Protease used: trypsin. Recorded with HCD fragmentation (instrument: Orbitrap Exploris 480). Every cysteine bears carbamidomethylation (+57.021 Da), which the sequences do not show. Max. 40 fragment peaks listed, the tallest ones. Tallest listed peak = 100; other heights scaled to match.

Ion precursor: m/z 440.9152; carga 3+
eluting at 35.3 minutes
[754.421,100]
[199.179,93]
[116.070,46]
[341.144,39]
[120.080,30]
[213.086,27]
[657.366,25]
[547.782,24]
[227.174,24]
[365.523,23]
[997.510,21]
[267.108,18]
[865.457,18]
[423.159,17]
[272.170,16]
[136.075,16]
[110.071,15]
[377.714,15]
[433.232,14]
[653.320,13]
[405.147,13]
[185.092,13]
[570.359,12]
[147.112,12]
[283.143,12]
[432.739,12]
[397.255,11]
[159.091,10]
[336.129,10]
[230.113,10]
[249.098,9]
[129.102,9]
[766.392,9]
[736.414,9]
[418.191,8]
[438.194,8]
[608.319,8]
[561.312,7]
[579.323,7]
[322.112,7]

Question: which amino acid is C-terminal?
K = lysine.

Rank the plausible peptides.
LLPDQPPYHLK
Probability: 0.99

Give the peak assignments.
  110.071 immonium H
  129.102 y1-H2O
  136.075 immonium Y
  147.112 y1
  185.092 internal-PD-CO
  199.179 a2
  213.086 internal-PD
  227.174 b2
  341.144 internal-PDQ
  365.523 y9+++
  377.714 y6++
  397.255 y3
  433.232 y7-NH3++
  438.194 internal-PDQP
  547.782 y9++
  608.319 internal-PPYHL
  657.366 y5
  754.421 y6
  865.457 y7-NH3
  997.510 y8